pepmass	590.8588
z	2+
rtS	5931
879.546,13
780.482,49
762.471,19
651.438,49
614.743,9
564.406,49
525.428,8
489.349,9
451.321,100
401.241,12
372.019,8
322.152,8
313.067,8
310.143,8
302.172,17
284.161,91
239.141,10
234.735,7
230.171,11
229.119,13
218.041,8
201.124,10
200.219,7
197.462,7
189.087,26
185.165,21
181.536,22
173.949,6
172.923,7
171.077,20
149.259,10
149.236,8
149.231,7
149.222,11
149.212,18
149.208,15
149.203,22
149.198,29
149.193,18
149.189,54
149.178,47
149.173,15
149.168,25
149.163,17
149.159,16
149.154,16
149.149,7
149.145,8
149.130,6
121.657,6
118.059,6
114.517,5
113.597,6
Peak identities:
171.08 b2-H2O
189.09 b2
201.12 int(SL)
229.12 int(VE)
284.16 b3-H2O
302.17 b3
401.24 b4
451.32 y1
564.41 y2
651.44 y3
762.47 y4-H2O
780.48 y4
879.55 y5
Shortlist:
1. STLVESLK(tmtpro)	99%
Mods: a TMTpro tag on K8
Elemental formula: C46[13C]7H94N10[15N]2O17
Monoisotopic mass: 1179.7035 Da
Share of listed intensity explained: 47%
Cleavages seen: 6 of 7
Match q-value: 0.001
Protein: Death-associated protein kinase 1 (Dapk1, Q80YE7)
Location: 701-708
Neutral mass: 1179.703 Da
Residues whose order the peaks leave open: S1-T2

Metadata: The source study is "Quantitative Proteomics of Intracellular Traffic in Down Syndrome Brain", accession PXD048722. This one is from Mus musculus. Experimental condition: strain: Ts65Dn x B6C3F1 offspring; material: cerebral cortex synaptic fraction; extract: Triton-insoluble synaptic fraction. The digest was prepared with trypsin. Recorded on Orbitrap Fusion.